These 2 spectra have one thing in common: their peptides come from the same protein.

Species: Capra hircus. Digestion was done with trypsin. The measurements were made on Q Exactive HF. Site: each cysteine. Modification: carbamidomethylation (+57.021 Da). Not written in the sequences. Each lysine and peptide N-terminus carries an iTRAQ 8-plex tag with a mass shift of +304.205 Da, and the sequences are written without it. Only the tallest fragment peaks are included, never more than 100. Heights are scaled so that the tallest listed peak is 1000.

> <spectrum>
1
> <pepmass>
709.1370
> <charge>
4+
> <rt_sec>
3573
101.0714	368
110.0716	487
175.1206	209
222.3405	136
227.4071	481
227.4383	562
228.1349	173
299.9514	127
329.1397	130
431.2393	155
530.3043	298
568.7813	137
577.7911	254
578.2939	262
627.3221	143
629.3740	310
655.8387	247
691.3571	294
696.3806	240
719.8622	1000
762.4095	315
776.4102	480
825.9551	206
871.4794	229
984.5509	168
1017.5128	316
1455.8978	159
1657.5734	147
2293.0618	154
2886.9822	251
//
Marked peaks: 175.1206 (y1 +R), 431.2393 (y4 +QGA), 530.3043 (y5 +V), 629.3740 (y6 +V), 871.4794 (y8 +NQ), 984.5509 (y9 +I), 696.3806 (b3 +YLN[Deamidated]), 1017.5128 (b6 +SFS), 577.7911 (b7 2+ +H), 627.3221 (b8 2+ +V), 655.8387 (b9 2+ +G), 691.3571 (b10 2+ +A), 719.8622 (b11 2+ +G), 776.4102 (b12 2+ +I), 825.9551 (b13 2+ +V), 568.7813 (b7-H2O 2+), 228.1349 (VQ internal), 101.0714 (imm Q), 110.0716 (imm H), 578.2939 (b7 2+ isotope)
Possible identities:
1. YLN[Deamidated]SFSHVGAGIVQAINQVVQGAR [highly likely]

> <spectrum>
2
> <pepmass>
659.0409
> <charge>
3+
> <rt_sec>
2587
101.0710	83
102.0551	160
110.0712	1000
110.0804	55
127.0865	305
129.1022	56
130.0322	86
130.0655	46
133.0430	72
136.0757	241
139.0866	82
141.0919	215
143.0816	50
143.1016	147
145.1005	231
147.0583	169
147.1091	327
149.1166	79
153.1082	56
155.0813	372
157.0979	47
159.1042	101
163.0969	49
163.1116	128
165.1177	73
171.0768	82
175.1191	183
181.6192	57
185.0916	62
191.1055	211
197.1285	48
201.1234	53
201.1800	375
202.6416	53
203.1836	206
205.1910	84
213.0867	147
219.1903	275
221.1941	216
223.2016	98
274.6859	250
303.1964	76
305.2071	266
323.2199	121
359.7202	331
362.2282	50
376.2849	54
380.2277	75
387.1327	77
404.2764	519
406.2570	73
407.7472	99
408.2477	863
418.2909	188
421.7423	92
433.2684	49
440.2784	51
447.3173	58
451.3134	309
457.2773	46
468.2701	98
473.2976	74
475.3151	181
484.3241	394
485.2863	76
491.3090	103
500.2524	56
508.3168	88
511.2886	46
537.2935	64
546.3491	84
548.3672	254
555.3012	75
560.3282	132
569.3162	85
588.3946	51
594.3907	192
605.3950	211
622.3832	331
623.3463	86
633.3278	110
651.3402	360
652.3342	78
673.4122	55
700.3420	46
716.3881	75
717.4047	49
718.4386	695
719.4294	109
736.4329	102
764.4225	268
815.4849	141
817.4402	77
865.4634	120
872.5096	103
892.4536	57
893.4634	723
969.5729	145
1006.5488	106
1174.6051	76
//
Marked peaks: 451.3134 (y1 +K), 548.3672 (y2 +P), 274.6859 (y2 2+), 605.3950 (y3 +G), 303.1964 (y3 2+), 718.4386 (y4 +P[Oxidation]), 359.7202 (y4 2+), 815.4849 (y5 +P), 408.2477 (y5 2+), 872.5096 (y6 +G), 969.5729 (y7 +P), 485.2863 (y7 2+), 404.2764 (b1 +V), 491.3090 (b2 +S), 651.3402 (b3 +C), 764.4225 (b4 +L), 893.4634 (b5 +E), 1006.5488 (b6 +I), 473.2976 (b2-H2O), 633.3278 (b3-H2O), 376.2849 (a1), 623.3463 (a3), 736.4329 (a4), 865.4634 (a5), 102.0551 (imm E), 133.0430 (imm C(cam))
Possible identities:
1. VSCLEIPGPP[Oxidation]GPK [highly likely]

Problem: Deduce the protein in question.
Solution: Collagen alpha-2(VI) chain (COL6A2, A0A8C2NYL9).

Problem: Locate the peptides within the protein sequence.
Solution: VSCLEIPGPPGPK (257-269), YLNSFSHVGAGIVQAINQVVQGAR (918-941).

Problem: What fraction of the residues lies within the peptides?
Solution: 4%, that is 37 of 1027 residues.